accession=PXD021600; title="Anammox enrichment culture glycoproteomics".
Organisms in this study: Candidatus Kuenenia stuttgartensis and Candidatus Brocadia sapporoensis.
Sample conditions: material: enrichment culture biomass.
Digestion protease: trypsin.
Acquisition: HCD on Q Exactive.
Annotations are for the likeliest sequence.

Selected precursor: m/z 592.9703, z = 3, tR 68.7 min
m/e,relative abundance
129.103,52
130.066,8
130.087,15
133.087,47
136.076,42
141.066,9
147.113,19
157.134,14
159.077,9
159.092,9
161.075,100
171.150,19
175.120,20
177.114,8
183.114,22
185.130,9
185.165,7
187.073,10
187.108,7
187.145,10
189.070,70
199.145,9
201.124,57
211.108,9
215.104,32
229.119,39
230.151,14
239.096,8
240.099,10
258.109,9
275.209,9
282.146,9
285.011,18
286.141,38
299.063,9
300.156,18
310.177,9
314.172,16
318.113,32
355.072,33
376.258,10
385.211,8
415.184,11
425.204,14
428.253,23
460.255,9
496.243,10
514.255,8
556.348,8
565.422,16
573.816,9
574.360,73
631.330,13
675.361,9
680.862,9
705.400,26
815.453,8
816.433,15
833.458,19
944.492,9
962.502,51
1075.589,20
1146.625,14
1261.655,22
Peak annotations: y1 +K 147.113 | y2 +K 275.209 | y3 +T 376.258 | y5 +PT 574.360 | y6 +M 705.400 | y7 +Q 833.458 | y8 +E 962.502 | y9 +I 1075.589 | y10 +A 1146.625 | y10(2+) 573.816 | y11 +D 1261.655 | y11(2+) 631.330 | y12(2+) +V 680.862 | b2 +GM 189.070 | b3 +E 318.113 | y1-H2O 129.103 | y1-NH3 130.087 | y4-H2O(2+) 230.151 | y5-H2O 556.348 | y7-H2O 815.453 | y7-NH3 816.433 | y8-H2O 944.492 | a2 161.075 | internal AI-CO 157.134 | internal DA-CO 159.077 | internal VV-CO 171.150 | internal AI 185.130 | internal DA 187.073 | internal VD-CO 187.108 | internal VV 199.145 | internal EV-CO 201.124 | internal EV-H2O 211.108 | internal VD 215.104 | internal EV 229.119 | internal EQ-H2O 240.099 | internal EQ 258.109 | internal VDA 286.141 | internal DAI 300.156 | internal VVD 314.172 | internal VVDA 385.211 | internal PTTK 428.253
Putative peptide: GMEVVDAIEQMPTTKK [confident]
Elemental formula: C75H129N19O26S2 | Intensity explained: 73% | Cleavages seen: 13 of 15 | Protein match: Peptidyl-prolyl cis-trans isomerase (ppiB, Q1PYD2) | Location: 155-170 | Precursor neutral mass: 1775.889 Da